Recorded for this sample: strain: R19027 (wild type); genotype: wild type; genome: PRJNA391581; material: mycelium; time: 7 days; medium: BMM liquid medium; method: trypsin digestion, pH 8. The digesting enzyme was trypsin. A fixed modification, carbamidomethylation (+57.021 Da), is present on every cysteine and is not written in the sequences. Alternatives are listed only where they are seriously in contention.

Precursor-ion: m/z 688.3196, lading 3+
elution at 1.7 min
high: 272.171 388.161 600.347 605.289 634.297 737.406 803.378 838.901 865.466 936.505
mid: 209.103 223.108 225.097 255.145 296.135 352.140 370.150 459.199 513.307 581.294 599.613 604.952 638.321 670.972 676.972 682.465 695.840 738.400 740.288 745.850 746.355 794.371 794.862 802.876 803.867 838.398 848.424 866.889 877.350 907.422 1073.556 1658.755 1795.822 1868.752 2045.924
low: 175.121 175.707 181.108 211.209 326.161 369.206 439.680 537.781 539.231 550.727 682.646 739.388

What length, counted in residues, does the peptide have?
18 amino acid residues.

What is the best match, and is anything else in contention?
YSHANTDNSHAQHSQIPR (confidence 99%)

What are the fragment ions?
y1 = 175.121; int. HA-CO = 181.108; int. HA = 209.103; a2 = 223.108; int. SH = 225.097; y2-NH3 = 255.145; y2 = 272.171; int. SHA = 296.135; y6^2 = 369.206; b3-H2O = 370.150; b3 = 388.161; b4 = 459.199; y4 = 513.307; y5 = 600.347; y16^3 = 604.952; p-NH3^3 = 682.646; y6 = 737.406; y13^2 = 745.850; y14-NH3^2 = 794.371; y14^2 = 802.876; y15^2 = 838.398; y7 = 865.466; y8 = 936.505; y9 = 1073.556; y15-NH3 = 1658.755; y16-NH3 = 1795.822